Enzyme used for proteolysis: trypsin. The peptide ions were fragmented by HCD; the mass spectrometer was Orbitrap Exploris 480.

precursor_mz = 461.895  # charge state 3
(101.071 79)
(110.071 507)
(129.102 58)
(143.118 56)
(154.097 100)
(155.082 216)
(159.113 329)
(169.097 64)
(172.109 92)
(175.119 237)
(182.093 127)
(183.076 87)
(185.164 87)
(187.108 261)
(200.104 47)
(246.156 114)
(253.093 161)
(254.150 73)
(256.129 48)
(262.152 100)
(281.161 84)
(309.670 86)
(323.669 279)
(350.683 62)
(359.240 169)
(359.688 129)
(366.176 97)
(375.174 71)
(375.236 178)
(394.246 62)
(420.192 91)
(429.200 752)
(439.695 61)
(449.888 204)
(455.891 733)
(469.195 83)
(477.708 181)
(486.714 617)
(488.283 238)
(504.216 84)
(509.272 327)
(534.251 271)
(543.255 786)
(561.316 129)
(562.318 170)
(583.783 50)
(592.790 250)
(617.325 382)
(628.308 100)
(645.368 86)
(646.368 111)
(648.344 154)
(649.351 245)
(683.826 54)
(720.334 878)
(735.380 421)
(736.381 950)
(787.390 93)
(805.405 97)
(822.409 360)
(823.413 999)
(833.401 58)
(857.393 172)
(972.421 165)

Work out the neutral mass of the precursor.
1382.663 Da; that is (m/z − 1.00728) times 3.

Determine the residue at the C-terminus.
R (arginine).

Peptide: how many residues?
12 residues.

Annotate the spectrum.
ion	m/z
y6	720.334
y9 2+	543.255
y7 2+	429.200
p-H2O 3+	455.891
y8 2+	486.714
imm. H	110.071
y5	617.325
b5-H2O	509.272
b6-H2O 2+	323.669
y9-H2O 2+	534.251
y10 2+	592.790
y4	488.283
y1	175.119
y8-H2O 2+	477.708
y7	857.393
y3	359.240
y8	972.421
internal-DH	253.093
b2-H2O	182.093
y2	246.156
y11 2+	628.308
internal-LDH	366.176
a2	172.109
y7-H2O 2+	420.192
b2-NH3	183.076
b9-H2O 2+	504.216
b3-H2O	281.161
a1	101.071
b7-H2O 2+	375.174
b4-H2O	394.246
b8-H2O 2+	439.695
y10-H2O 2+	583.783
b2	200.104

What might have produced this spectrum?
1. QAVLDHCEELAR, 99%

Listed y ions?
y1, y2, y3, y4, y5, y6, y7, y8, y9, y10 and y11.

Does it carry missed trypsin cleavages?
No.

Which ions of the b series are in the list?
b2.